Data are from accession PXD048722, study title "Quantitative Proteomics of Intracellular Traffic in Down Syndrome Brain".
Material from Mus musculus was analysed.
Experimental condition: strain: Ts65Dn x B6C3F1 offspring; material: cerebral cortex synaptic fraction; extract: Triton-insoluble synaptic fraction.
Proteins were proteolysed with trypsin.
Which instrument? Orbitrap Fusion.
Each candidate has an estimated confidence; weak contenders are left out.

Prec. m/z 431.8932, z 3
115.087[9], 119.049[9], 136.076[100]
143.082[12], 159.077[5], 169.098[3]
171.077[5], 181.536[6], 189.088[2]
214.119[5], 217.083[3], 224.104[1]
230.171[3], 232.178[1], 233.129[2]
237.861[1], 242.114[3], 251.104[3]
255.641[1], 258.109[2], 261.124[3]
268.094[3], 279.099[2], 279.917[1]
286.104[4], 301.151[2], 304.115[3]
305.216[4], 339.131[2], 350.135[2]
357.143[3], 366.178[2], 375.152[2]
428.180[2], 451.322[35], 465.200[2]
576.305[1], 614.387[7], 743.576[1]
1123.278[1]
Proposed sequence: AAASTDYYK(tmtpro)
Posterior probability: 98%
Theoretical neutral mass: 1292.6573 Da
Error: +0.3 ppm
Bonds covered: 5 of 8
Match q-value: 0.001
Protein match: Pyruvate dehydrogenase E1 component subunit alpha, somatic form, mitochondrial (Pdha1, P35486)
Location: 236-244
Neutral mass: 1292.658 Da
Fragment matches: immonium Y (136.076); y1 (451.322); b2 (143.082); a2 (115.087); y2 (614.387); b3 (214.119); int(ST-18) (171.077); int(AS) (159.077); whole tag (305.216); int(STD-18) (286.104); int(STD) (304.115); int(TD) (217.083); int(DY-28) (251.104); b4 (301.151); int(ST) (189.088); int(DY) (279.099); int(ASTD) (375.152); y7^2+ (576.305)